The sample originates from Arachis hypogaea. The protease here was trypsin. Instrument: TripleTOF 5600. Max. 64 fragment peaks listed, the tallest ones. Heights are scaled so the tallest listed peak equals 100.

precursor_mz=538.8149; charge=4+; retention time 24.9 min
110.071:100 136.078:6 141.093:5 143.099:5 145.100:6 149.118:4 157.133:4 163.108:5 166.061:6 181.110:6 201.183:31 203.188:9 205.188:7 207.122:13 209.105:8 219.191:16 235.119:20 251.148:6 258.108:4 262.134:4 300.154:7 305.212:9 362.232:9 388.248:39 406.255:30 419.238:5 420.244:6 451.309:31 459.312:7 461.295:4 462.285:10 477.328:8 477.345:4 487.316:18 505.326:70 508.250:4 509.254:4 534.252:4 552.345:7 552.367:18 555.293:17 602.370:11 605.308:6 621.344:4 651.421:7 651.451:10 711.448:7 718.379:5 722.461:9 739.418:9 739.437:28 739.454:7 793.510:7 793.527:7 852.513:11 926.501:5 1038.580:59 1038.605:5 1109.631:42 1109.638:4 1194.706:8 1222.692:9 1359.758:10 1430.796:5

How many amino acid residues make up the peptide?
Length: 15 residues.

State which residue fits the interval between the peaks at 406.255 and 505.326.
The interval measures 99.071 and matches valine (V), residue mass 99.068.

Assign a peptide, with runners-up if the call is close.
(itraq8)-TVPHLADAIHAAVTK(itraq8) (99%)

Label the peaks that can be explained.
  110.071 Imm-H
  181.110 internal-HA-28
  207.122 internal-PH-28
  209.105 internal-HA
  235.119 internal-PH
  251.148 internal-HL
  258.108 internal-ADA
  300.154 internal-LAD
  305.212 cleaved tag
  388.248 y5-18(2+)
  406.255 b1
  419.238 internal-PHLA
  451.309 y1
  462.285 b6(2+)
  477.328 a2
  487.316 b2-18
  505.326 b2
  552.367 y2
  555.293 b8(2+)
  602.370 b3
  605.308 internal-PHLADA
  651.421 y3
  711.448 a4
  722.461 y4
  739.437 b4
  793.510 y5
  852.513 b5
  1038.580 b7
  1109.631 b8
  1194.706 a9
  1222.692 b9
  1359.758 b10
  1430.796 b11

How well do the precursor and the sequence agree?
-14.9 ppm, based on a calculated m/z of 538.8229.

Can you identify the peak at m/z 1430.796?
The ion b11 gives the peak at m/z 1430.796; it corresponds to the first 11 residues (TVPHLADAIHA), charge 1+.

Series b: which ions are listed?
b1, b2, b3, b4, b5, b6, b7, b8, b9, b10 and b11.

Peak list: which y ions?
y1, y2, y3, y4 and y5.